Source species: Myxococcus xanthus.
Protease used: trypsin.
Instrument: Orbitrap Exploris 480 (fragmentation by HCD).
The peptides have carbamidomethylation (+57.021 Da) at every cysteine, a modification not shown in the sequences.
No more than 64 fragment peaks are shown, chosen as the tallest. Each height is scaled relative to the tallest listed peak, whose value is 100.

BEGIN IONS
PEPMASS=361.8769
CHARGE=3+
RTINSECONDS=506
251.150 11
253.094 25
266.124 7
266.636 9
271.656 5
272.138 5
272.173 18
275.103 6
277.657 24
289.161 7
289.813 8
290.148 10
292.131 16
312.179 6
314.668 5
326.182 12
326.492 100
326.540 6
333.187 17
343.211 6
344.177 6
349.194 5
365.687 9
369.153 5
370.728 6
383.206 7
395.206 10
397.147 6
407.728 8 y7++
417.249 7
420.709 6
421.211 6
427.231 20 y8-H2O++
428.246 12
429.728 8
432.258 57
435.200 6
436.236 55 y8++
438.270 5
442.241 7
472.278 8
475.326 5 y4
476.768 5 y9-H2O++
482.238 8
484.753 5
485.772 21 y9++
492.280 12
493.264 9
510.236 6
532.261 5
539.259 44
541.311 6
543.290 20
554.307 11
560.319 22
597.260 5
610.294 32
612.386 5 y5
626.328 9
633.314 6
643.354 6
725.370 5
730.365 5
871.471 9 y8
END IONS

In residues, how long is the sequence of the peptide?
10 residues long.

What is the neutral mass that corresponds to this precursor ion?
The calculation (m/z − 1.00728) × 3 returns 1082.609 Da.

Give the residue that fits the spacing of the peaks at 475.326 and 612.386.
It works out to 137.060, which fits histidine (H) (residue mass 137.059).

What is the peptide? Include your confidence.
IVGSDHLSKK
ID confidence: almost certain
Close rivals: -
Likely co-fragmented peptide: DVHPTHYGR (3+), giving y3 395.206, y4 532.261, y5 633.314, y6 730.365